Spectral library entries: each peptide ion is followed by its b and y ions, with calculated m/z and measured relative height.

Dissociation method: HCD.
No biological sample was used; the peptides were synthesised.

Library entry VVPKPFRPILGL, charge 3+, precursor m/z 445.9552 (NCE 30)
132.102;260 = y1,
189.123;240 = y2,
199.144;270 = b2,
296.197;20 = b3,
302.207;20 = y3,
456.787;120 = y8^2+,
517.829;50 = b9^2+,
520.834;100 = y9^2+,
521.345;60 = b5,
569.361;130 = y10^2+,
574.371;20 = b10^2+,
602.882;40 = b11^2+,
618.895;30 = y11^2+,
815.514;30 = y7,
912.567;1000 = y8,
1040.661;20 = y9

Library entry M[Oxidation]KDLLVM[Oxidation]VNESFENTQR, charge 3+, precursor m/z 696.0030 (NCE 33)
175.119;310 = y1,
276.138;110 = b2,
303.178;60 = y2,
391.165;110 = b3,
404.225;130 = y3,
432.222;210 = b7^2+,
504.249;120 = b4,
518.268;470 = y4,
603.299;110 = b10^2+,
617.333;370 = b5,
647.311;570 = y5,
716.401;560 = b6,
794.379;600 = y6,
863.437;270 = b7,
881.411;1000 = y7,
1124.497;460 = y9,
1223.565;200 = y10

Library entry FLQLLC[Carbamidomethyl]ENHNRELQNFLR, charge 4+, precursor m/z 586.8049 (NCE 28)
175.119;74 = y1,
261.160;407 = b2,
389.218;148 = b3,
549.314;37 = y4,
577.278;370 = y13^3+,
595.325;148 = y9^2+,
614.972;667 = y14^3+,
652.667;1000 = y15^3+,
663.855;111 = y10^2+,
677.373;74 = y5,
695.353;741 = y16^3+,
720.876;185 = y11^2+,
733.048;296 = y17^3+,
785.398;259 = y12^2+,
865.413;667 = y13^2+,
921.955;629 = y14^2+,
978.497;259 = y15^2+

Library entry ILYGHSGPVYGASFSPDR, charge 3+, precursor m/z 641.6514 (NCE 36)
175.119;850 = y1,
227.175;310 = b2,
290.146;50 = y2,
387.199;470 = y3,
413.216;70 = b8^2+,
474.231;830 = y4,
584.319;150 = b5,
621.299;720 = y5,
671.351;250 = b6,
708.331;960 = y6,
728.373;230 = b7,
738.847;60 = y14^2+,
779.368;330 = y7,
825.425;80 = b8,
836.390;1000 = y8,
924.494;550 = b9,
999.453;360 = y9,
1087.557;60 = b10,
1098.521;70 = y10,
1144.579;70 = b11,
1195.574;80 = y11,
1252.596;140 = y12,
1339.628;130 = y13

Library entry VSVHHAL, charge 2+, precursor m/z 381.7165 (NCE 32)
132.102;130 = y1,
187.108;220 = b2,
203.139;100 = y2,
239.132;60 = y4^2+,
280.651;40 = b5^2+,
288.666;100 = y5^2+,
332.182;160 = y6^2+,
340.198;1000 = y3,
423.235;80 = b4,
477.257;500 = y4,
560.294;60 = b5,
576.325;110 = y5,
663.357;480 = y6